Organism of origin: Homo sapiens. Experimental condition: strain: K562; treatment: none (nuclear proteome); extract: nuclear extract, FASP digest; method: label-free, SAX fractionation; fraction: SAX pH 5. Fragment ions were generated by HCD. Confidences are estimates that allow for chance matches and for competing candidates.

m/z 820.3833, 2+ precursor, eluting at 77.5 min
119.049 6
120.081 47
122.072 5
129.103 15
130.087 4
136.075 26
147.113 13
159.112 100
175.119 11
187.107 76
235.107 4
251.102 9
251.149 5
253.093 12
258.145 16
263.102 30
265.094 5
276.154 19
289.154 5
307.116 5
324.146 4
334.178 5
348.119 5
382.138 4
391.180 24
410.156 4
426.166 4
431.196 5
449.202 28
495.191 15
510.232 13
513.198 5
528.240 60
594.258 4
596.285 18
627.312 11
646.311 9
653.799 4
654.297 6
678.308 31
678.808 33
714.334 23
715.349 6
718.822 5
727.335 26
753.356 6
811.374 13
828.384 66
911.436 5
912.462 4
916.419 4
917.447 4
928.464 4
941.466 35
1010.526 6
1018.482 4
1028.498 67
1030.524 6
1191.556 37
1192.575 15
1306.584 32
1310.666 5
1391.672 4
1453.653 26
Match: SVFDYSINSVHDEK
Confidence: 99%
Mods: none
Cleavages seen: 12 of 13
Residues the ladder does not order: S1-V2
Assigned peaks:
119.049 6 ?
120.081 47 imm. F
122.072 5 ?
129.103 15 y1-H2O
130.087 4 y1-NH3
136.075 26 imm. Y
147.113 13 y1
159.112 100 a2
175.119 11 ?
187.107 76 b2
235.107 4 FD-CO internal
251.102 9 YS internal
251.149 5 ?
253.093 12 HD internal
258.145 16 y2-H2O
263.102 30 FD internal
265.094 5 ?
276.154 19 y2
289.154 5 ?
307.116 5 ?
324.146 4 ?
334.178 5 b3
348.119 5 ?
382.138 4 HDE internal
391.180 24 y3
410.156 4 ?
426.166 4 FDY internal
431.196 5 b4-H2O
449.202 28 b4
495.191 15 ?
510.232 13 y4-H2O
513.198 5 FDYS internal
528.240 60 y4
594.258 4 b5-H2O
596.285 18 y10++
627.312 11 y5
646.311 9 ?
653.799 4 y11++
654.297 6 y11++ isotope
678.308 31 ?
678.808 33 ?
714.334 23 y6
715.349 6 ?
718.822 5 y12-NH3++
727.335 26 y12++
753.356 6 ?
811.374 13 prec-H2O++
828.384 66 y7
911.436 5 ?
912.462 4 ?
916.419 4 ?
917.447 4 ?
928.464 4 ?
941.466 35 y8
1010.526 6 ?
1018.482 4 ?
1028.498 67 y9
1030.524 6 ?
1191.556 37 y10
1192.575 15 ?
1306.584 32 y11
1310.666 5 ?
1391.672 4 ?
1453.653 26 y12